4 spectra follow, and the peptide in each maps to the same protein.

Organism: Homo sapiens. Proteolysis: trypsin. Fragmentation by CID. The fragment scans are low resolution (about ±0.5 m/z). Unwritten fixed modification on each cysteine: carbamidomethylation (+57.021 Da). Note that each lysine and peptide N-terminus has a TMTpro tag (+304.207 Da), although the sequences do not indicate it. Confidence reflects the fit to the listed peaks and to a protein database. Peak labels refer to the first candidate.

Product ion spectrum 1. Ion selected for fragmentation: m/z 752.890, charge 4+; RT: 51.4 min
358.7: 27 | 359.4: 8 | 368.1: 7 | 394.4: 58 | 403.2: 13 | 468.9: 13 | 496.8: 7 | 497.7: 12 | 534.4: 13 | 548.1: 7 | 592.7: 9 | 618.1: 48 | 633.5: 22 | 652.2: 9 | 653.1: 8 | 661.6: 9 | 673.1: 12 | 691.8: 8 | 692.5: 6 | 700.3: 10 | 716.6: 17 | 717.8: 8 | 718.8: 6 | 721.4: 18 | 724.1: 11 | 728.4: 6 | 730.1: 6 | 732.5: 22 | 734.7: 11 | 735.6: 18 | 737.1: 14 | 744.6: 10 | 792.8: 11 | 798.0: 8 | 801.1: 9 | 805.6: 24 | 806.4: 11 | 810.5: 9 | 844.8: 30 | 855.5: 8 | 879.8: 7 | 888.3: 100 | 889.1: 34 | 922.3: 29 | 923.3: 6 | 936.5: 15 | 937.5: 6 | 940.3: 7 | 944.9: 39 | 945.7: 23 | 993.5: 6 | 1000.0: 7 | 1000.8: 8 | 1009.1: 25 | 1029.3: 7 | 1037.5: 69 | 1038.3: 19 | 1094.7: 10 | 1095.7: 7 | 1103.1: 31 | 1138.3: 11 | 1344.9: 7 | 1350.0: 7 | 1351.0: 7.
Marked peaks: {"1094.7": "y(10)", "548.1": "y(10)²⁺", "737.1": "y(14)²⁺", "801.1": "y(15)²⁺ +Q", "844.8": "y(16)²⁺ +S", "888.3": "y(17)²⁺ +S", "592.7": "y(17)³⁺", "944.9": "y(18)²⁺ +L", "673.1": "y(19)³⁺ +Q", "1037.5": "y(20)²⁺ +G", "691.8": "y(20)³⁺", "735.6": "y(21)³⁺ +M", "1138.3": "y(22)²⁺ +A", "534.4": "b(3) +ASA", "633.5": "b(4) +V", "734.7": "b(5) +T", "805.6": "b(6) +A", "936.5": "b(7) +M", "993.5": "b(8) +G", "618.1": "b(10)²⁺ +QL", "855.5": "b(23)³⁺", "716.6": "b(5)-H2O", "806.4": "b(6) 13C", "937.5": "b(7) 13C", "1095.7": "y(10) 13C"}
Leading candidate: ASAVTAMGQLSSQGLHAPTSPEHAEAR (confidence 99%)

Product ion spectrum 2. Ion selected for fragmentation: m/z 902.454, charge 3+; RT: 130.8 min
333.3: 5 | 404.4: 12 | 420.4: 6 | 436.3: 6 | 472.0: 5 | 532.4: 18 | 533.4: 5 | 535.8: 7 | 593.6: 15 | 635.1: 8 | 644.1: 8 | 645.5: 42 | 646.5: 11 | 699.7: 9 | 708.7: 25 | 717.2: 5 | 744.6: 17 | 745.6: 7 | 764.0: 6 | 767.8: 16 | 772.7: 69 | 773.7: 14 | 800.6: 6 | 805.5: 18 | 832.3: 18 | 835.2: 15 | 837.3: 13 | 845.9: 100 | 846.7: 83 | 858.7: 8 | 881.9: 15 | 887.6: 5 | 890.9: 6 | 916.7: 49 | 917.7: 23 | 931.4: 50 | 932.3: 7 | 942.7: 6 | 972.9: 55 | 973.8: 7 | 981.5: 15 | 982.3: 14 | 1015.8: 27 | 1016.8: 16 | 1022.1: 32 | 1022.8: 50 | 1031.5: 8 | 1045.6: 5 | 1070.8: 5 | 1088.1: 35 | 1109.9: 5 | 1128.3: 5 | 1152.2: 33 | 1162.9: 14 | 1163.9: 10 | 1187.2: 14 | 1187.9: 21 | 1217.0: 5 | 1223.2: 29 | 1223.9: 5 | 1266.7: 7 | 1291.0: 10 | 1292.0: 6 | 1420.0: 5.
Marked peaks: {"333.3": "y(3) +ASR", "404.4": "y(4) +A", "532.4": "y(5) +Q", "645.5": "y(6) +L", "744.6": "y(7) +V", "916.7": "y(9) +AT", "1015.8": "y(10) +V", "1162.9": "y(11) +F", "1291.0": "y(12) +Q", "1420.0": "y(13) +E", "420.4": "b(1) +D", "800.6": "b(5)", "436.3": "b(6)²⁺ +A", "942.7": "b(7) +A", "472.0": "b(7)²⁺", "1070.8": "b(8) +Q", "535.8": "b(8)²⁺", "593.6": "b(9)²⁺ +D", "644.1": "b(10)²⁺ +T", "708.7": "b(11)²⁺ +E", "772.7": "b(12)²⁺ +Q", "845.9": "b(13)²⁺ +F", "931.4": "b(15)²⁺ +VA", "981.5": "b(16)²⁺ +T", "1031.5": "b(17)²⁺ +V", "1187.2": "b(20)²⁺ +LQA", "699.7": "b(11)-H2O²⁺", "837.3": "b(13)-H2O²⁺", "972.9": "b(16)-H2O²⁺", "1022.1": "b(17)-H2O²⁺", "533.4": "y(5) 13C", "646.5": "y(6) 13C", "745.6": "y(7) 13C", "917.7": "y(9) 13C", "1016.8": "y(10) 13C", "1163.9": "y(11) 13C", "1292.0": "y(12) 13C"}
Leading candidate: DGHADAAQDTEQFVATVLQAASR (confidence 99%)

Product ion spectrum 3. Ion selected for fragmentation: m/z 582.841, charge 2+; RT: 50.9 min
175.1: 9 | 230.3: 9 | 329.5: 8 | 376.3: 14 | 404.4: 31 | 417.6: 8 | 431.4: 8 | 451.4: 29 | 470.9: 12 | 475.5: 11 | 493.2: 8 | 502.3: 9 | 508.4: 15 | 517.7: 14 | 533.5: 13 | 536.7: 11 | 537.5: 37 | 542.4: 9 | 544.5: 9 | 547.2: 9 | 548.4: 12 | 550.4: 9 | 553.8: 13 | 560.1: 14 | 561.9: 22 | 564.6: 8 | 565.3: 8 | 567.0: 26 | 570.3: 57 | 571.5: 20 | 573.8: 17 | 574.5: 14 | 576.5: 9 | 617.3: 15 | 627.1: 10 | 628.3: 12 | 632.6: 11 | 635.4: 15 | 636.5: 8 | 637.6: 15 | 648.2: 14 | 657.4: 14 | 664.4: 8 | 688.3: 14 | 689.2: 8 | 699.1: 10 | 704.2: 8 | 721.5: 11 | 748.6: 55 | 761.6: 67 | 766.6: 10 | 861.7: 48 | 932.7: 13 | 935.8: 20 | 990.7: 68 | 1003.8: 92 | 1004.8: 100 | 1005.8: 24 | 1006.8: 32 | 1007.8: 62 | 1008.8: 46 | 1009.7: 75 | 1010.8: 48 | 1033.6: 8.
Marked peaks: {"175.1": "y(1) +R", "761.6": "y(6)", "404.4": "b(1) +V", "475.5": "b(2) +A", "635.4": "b(3) +C", "748.6": "b(4) +L", "861.7": "b(5) +L", "990.7": "b(6) +E", "376.3": "a(1)", "636.5": "b(3) 13C"}
Leading candidate: VACLLER (confidence 90%)

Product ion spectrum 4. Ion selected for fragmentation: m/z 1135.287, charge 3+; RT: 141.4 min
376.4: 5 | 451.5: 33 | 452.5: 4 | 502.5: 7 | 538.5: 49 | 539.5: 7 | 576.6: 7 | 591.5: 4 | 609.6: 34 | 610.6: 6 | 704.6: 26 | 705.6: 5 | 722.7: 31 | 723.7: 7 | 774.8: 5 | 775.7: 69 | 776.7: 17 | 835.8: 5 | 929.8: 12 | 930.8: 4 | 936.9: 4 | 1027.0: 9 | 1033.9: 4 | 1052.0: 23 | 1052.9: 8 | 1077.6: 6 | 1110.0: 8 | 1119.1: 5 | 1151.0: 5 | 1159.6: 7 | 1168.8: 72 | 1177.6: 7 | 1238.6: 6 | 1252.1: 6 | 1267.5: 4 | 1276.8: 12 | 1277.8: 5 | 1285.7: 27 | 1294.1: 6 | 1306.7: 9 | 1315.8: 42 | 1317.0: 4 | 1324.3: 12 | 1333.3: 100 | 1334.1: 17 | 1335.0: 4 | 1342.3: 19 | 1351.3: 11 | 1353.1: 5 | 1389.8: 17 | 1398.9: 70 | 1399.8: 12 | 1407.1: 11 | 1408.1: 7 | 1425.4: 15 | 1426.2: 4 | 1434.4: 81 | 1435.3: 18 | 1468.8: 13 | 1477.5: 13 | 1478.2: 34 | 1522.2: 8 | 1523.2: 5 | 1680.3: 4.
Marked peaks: {"451.5": "y(1) +K", "538.5": "y(2) +S", "609.6": "y(3) +A", "722.7": "y(4) +L", "835.8": "y(5) +L", "936.9": "y(6) +T", "1052.0": "y(7) +D", "1151.0": "y(8) +V", "1238.6": "y(22)²⁺", "376.4": "b(1) +A", "576.6": "b(3) +TV", "704.6": "b(4) +Q", "775.7": "b(5) +A", "929.8": "b(7) +PG", "1294.1": "b(11)", "1027.0": "b(19)²⁺", "1477.5": "b(28)²⁺", "591.5": "y(3)-H2O", "1033.9": "y(7)-H2O", "452.5": "y(1) 13C", "539.5": "y(2) 13C", "610.6": "y(3) 13C", "723.7": "y(4) 13C", "776.7": "b(5) 13C", "930.8": "b(7) 13C", "1052.9": "y(7) 13C"}
Leading candidate: ATVQAPGPPGLLDGTADDATTVDTLLASK (confidence 99%)

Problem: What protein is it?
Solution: Integrator complex assembly factor BRAT1 (BRAT1, Q6PJG6).

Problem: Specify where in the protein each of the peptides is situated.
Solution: VACLLER (244-250), ATVQAPGPPGLLDGTADDATTVDTLLASK (330-358), ASAVTAMGQLSSQGLHAPTSPEHAEAR (563-589), DGHADAAQDTEQFVATVLQAASR (622-644).

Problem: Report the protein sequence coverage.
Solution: Sequence coverage is 10% (86 of 821 residues).